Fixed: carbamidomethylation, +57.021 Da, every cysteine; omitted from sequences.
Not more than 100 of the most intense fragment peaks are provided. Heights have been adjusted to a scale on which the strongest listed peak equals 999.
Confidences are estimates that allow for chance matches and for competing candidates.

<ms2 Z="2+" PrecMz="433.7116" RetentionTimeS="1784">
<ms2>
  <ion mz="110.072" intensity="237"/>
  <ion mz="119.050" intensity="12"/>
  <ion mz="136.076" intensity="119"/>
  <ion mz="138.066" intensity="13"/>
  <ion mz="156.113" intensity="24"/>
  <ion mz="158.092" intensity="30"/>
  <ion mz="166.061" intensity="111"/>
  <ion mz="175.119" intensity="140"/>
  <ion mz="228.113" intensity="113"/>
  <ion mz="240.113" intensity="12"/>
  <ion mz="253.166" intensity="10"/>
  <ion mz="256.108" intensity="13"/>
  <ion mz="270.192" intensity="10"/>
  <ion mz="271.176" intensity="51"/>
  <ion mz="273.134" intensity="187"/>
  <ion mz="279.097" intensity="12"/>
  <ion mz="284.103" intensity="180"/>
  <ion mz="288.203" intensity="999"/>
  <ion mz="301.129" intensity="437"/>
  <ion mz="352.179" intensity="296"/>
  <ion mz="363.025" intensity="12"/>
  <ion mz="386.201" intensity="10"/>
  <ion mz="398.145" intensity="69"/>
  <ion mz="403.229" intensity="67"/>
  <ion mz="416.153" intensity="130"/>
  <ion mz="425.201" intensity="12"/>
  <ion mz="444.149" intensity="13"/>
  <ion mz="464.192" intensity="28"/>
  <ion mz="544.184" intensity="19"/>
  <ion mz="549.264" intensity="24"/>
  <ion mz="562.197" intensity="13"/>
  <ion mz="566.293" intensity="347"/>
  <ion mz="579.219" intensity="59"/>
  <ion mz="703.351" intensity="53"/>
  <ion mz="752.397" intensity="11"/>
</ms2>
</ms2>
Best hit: YHYDIR - 99%
Mods: none | Theoretical neutral mass: 865.4083 Da | Explained intensity: 84% | Bond coverage: 5 of 5 | Protein match: Popeye domain-containing protein 3 (POPDC3, Q9HBV1) | Order not shown by the fragments: none
Matched peaks: 110.072 [immonium H] | 136.076 [immonium Y] | 158.092 [y1-NH3] | 175.119 [y1] | 270.192 [y2-H2O] | 271.176 [y2-NH3] | 273.134 [a2] | 279.097 [internal YD] | 288.203 [y2] | 301.129 [b2] | 352.179 [y5^2] | 386.201 [y3-NH3] | 403.229 [y3] | 416.153 [internal HYD] | 425.201 [prec-NH3^2] | 464.192 [b3] | 549.264 [y4-NH3] | 566.293 [y4] | 579.219 [b4] | 703.351 [y5]

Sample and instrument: The specimen is from Homo sapiens. The digesting enzyme was trypsin. Precursors were fragmented using HCD.